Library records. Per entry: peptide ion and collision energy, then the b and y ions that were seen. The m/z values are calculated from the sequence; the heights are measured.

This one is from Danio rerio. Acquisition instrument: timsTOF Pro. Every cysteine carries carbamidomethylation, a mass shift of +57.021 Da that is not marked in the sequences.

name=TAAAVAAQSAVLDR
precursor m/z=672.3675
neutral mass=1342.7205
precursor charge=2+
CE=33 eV
m/z;rel. int.;assignment
244.129;0.13;b3
315.166;0.55;b4
403.230;0.37;y3
414.235;0.31;b5
485.272;0.68;b6
502.298;0.49;y4
573.336;0.66;y5
660.367;1.00;y6
788.426;0.63;y7
859.463;0.46;y8
930.500;0.45;y9
//

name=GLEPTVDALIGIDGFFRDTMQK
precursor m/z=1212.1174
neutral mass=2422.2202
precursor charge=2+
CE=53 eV
m/z;rel. int.;assignment
275.171;0.88;y2
406.212;1.00;y3
498.256;0.41;b5
507.260;0.46;y4
597.324;0.46;b6
622.286;0.46;y5
712.351;0.48;b7
783.388;0.91;b8
896.472;0.71;b9
925.456;0.25;y7
1009.556;0.20;b10
1066.578;0.18;b11
1129.546;0.45;y9
1179.662;0.38;b12
1294.689;0.16;b13
1414.678;0.20;y12
1527.762;0.18;y13
//

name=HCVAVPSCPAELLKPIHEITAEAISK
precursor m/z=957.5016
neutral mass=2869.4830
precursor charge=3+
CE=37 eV
m/z;rel. int.;assignment
234.145;0.11;y2
274.158;0.07;y5^2
298.097;0.23;b2
347.229;0.08;y3
397.165;0.17;b3
418.266;0.17;y4
468.202;0.39;b4
504.723;0.09;b9^2
540.242;0.14;b10^2
547.309;0.03;y5
549.793;0.07;y10^2
567.271;1.00;b5
604.763;0.22;b11^2
618.346;0.13;y6
654.862;0.10;y12^2
661.305;0.09;b12^2
664.324;0.03;b6
717.847;0.07;b13^2
718.909;0.24;y13^2
719.393;0.25;y7
751.356;0.17;b7
781.895;0.18;b14^2
830.421;0.03;b15^2
831.993;0.06;y15^2
832.477;0.14;y8
886.963;0.37;b16^2
896.514;0.14;y16^2
911.386;0.16;b8
932.033;0.07;y17^2
955.492;0.11;b17^2
961.520;0.10;y9
980.559;0.07;y18^2
1020.014;0.03;b18^2
1060.575;0.18;y19^2
1076.556;0.16;b19^2
1079.476;0.03;b10
1098.579;0.27;y10
1104.091;0.03;y20^2
1152.617;0.53;y21^2
1162.598;0.16;b21^2
1202.151;0.22;y22^2
1208.519;0.10;b11
1211.663;0.23;y11
1227.119;0.20;b22^2
1237.670;0.12;y23^2
1262.638;0.07;b23^2
1287.204;0.29;y24^2
1308.716;0.18;y12
1319.180;0.11;b24^2
1321.603;0.03;b12
1362.696;0.03;b25^2
1367.219;0.11;y25^2
1434.687;0.03;b13
1436.811;0.14;y13
1549.895;0.13;y14
1562.782;0.09;b14
//

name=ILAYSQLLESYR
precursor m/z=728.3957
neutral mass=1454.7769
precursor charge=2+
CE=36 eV
m/z;rel. int.;assignment
227.175;0.25;b2
298.213;0.80;b3
338.182;0.41;y2
425.214;0.66;y3
548.308;0.74;b5
554.257;0.35;y4
667.341;0.19;y5
676.366;0.44;b6
780.425;0.10;y6
789.451;0.38;b7
902.535;0.20;b8
908.484;0.21;y7
995.516;1.00;y8
1158.579;0.46;y9
1229.616;0.34;y10
1342.700;0.13;y11
//

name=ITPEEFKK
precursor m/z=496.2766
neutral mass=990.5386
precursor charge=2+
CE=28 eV
m/z;rel. int.;assignment
215.139;0.24;b2
275.208;0.49;y2
422.276;1.00;y3
551.319;0.54;y4
680.361;0.22;y5
717.345;0.26;b6
777.414;0.70;y6
845.440;0.39;b7
878.462;0.35;y7
//

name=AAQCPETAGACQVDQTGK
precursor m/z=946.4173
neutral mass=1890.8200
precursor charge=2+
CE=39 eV
m/z;rel. int.;assignment
271.140;0.65;b3
305.182;1.00;y3
431.171;0.57;b4
433.241;0.43;y4
528.224;0.60;b5
548.267;0.35;y5
647.336;0.50;y6
657.266;0.46;b6
758.314;0.37;b7
775.394;0.51;y7
829.351;0.56;b8
886.372;0.46;b9
935.425;0.49;y8
957.409;0.13;b10
1006.462;0.50;y9
1063.484;0.19;y10
1134.521;0.40;y11
1344.567;0.26;b13
1459.594;0.44;b14
1461.664;0.13;y14
1621.694;0.15;y15
//